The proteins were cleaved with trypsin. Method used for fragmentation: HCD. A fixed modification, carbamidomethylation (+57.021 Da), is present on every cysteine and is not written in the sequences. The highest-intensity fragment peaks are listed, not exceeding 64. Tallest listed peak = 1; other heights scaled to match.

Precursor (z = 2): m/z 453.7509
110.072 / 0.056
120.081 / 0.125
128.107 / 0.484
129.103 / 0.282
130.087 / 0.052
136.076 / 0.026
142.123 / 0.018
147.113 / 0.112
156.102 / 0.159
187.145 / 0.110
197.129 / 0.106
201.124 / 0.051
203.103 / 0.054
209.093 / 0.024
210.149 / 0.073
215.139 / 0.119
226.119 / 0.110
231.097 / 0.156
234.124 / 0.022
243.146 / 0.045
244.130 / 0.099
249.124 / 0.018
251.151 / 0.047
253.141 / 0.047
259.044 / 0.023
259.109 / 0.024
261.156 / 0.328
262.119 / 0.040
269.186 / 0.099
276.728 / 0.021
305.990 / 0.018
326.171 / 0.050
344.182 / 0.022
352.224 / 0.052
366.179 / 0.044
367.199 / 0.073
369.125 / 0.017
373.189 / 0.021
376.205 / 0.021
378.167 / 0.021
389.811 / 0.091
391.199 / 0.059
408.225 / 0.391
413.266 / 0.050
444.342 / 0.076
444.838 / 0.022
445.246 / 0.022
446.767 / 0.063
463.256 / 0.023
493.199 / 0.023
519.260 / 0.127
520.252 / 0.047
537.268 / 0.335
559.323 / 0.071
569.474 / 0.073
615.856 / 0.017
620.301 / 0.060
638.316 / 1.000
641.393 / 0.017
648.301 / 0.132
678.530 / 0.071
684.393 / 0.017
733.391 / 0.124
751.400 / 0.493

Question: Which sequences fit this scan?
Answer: [+42.0106]-LLTEFNK
Probability: 99%
Could also be: none found

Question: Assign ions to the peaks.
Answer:
y5 638.316
y6 751.400
a1 128.107
y3 408.225
y4 537.268
y2 261.156
y1-H2O 129.103
b1 156.102
internal TE 231.097
y4-H2O 519.260
immonium F 120.081
y6-H2O 733.391
internal LT 215.139
y1 147.113
internal LT-CO 187.145
internal LT-H2O 197.129
y2-NH3 244.130
b2 269.186
y6-H2O^2 367.199
y5-H2O 620.301
y3-NH3 391.199
internal TE-CO 203.103
b3-H2O 352.224
y1-NH3 130.087
internal LTE-H2O 326.171
y2-H2O 243.146
internal FN 262.119
internal LTE 344.182
internal FN-CO 234.124
internal TEF 378.167
y6^2 376.205

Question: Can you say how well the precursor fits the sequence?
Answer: theoretical_mz=453.7502; error=+1.6 ppm.

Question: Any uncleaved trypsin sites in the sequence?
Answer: Count: 0.

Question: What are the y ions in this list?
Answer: y1, y2, y3, y4, y5 and y6.